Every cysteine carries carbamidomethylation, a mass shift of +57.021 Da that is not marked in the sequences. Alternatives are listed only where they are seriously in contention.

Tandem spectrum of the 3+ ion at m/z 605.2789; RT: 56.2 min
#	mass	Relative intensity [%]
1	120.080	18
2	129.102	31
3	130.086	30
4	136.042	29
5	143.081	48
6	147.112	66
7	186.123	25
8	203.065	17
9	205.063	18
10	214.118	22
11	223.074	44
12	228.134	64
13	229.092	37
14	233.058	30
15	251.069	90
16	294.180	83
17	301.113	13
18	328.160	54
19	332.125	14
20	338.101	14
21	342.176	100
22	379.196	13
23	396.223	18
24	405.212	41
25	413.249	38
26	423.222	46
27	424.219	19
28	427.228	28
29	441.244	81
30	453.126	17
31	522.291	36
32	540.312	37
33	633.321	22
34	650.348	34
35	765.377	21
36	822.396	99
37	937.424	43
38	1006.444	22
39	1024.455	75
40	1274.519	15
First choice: INNVVSM(diox)SDGDQVEFK (high, 85%)
Modifications: dioxidation on M7; Molecular formula: C75H120N20O30S; Calculated monoisotopic mass: 1812.8200 Da; Precursor error: -2.8 ppm; Intensity explained: 91%; Bond coverage: 13 of 15; Protein match: Uncharacterized protein (NVIE_016740, A0A060HS03)
Fragment assignments:
ion	m/z
b3	342.176
y7	822.396
internal SM(diox)	251.069
y2	294.180
b4	441.244
y9	1024.455
y1	147.112
b2	228.134
internal NNV	328.160
y3	423.222
internal SM(diox)-CO	223.074
y8	937.424
y3-H2O	405.212
a4	413.249
internal NN	229.092
b5	540.312
y4	522.291
y5	650.348
y1-H2O	129.102
internal SM(diox)-H2O	233.058
y1-NH3	130.086
internal NNVV	427.228
internal NV-CO	186.123
internal NV	214.118
y5-NH3	633.321
y9-H2O	1006.444
y6	765.377
b4-NH3	424.219
imm. F	120.080
internal SD	203.065
internal SM(diox)SD	453.126
y11	1274.519
internal SM(diox)S	338.101
internal GDQ	301.113

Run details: The sample was obtained from Nitrososphaera viennensis EN76. Sample details: strain: EN76; material: membrane protein complex (ammonia monooxygenase band); treatment: DSSO cross-linking; medium: freshwater medium with ammonium chloride and pyruvate, continuous culture; extract: DDM membrane extract, BN-PAGE band 7. Protein digestion was performed with trypsin. The peptide ions were fragmented by HCD; the mass spectrometer was Q Exactive HF.